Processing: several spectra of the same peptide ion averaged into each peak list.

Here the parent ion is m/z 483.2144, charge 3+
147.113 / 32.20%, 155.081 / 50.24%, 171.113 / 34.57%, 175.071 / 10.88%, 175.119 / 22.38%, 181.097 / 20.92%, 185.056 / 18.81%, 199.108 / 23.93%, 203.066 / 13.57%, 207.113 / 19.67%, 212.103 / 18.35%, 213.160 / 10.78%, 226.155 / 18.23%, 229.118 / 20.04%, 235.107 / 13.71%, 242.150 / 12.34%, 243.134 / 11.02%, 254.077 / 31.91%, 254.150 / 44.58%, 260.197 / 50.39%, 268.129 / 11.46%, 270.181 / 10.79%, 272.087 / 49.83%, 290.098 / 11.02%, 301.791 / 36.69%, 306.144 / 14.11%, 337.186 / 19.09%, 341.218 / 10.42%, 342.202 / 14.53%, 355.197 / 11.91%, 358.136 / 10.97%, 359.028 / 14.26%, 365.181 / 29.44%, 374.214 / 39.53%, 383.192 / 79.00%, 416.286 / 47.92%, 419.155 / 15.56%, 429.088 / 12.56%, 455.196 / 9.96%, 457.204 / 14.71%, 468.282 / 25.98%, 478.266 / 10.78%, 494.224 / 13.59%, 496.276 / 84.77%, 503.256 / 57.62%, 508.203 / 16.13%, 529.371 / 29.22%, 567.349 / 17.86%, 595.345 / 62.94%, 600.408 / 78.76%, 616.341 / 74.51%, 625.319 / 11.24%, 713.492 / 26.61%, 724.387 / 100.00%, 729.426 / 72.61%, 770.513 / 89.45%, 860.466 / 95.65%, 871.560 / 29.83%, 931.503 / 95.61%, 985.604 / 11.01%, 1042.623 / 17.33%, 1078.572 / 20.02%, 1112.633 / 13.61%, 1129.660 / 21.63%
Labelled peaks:
* 175.119 = y1
* 374.214 = y3
* 503.256 = y4
* 616.341 = y5
* 729.426 = y6
* 860.466 = y7
* 931.503 = y8
* 1078.572 = y9
* 203.066 = b2
* 185.056 = b2-H2O
* 272.087 = b3-H3PO4
* 419.155 = b4-H3PO4
* 175.071 = a2
ID: DSS(+79.97)FAMLLEAQR (likely, 70%) / DS(+79.97)SFAMLLEAQR (unlikely, 30%)
Same sequence; the site is what is uncertain.
Protein: Glutathione synthetase (gshB, P04425) | Organism: Escherichia coli

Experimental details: This sample is of Escherichia coli origin. Note that fragmentation was by HCD.